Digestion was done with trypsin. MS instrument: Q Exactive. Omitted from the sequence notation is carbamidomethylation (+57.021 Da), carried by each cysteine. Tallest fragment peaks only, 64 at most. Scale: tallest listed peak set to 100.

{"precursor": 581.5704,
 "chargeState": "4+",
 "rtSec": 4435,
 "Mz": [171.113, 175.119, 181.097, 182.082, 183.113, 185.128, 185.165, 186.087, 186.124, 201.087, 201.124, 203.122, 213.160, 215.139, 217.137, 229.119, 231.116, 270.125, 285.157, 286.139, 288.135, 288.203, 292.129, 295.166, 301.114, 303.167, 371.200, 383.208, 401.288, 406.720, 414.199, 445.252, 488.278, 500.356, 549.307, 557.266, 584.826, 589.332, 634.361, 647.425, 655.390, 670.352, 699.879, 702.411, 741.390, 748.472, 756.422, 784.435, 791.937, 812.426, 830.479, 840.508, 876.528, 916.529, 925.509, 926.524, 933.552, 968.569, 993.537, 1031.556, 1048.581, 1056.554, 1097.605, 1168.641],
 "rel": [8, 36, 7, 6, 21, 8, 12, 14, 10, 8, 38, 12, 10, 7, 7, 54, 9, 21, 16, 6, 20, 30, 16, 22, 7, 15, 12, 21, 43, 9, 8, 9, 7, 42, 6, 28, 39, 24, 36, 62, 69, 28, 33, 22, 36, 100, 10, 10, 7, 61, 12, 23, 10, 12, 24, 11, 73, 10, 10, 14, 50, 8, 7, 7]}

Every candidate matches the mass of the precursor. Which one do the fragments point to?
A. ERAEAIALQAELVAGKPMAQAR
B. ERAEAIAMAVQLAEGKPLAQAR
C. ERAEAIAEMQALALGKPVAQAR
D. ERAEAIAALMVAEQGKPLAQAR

Best fit: D

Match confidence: firm
Fragment assignments:
175.119	y1
445.252	y4
655.390	y6
840.508	y8
968.569	y9
1097.605	y10
549.307	y10^2+
1168.641	y11
584.826	y11^2+
634.361	y12^2+
699.879	y13^2+
756.422	y14^2+
791.937	y15^2+
557.266	b5
670.352	b6
741.390	b7
371.200	b7^2+
812.426	b8
406.720	b8^2+
925.509	b9
1056.554	b10
784.435	a8
Apparently also in the isolation window: LDGQTFVIIR (2+, m/z 581.33): b2 229.119, b3 286.139, y2 288.203, y3 401.288, b4 414.199, y4 500.356, y5 647.425, y6 748.472, y7 876.528, y8 933.552, y9 1048.581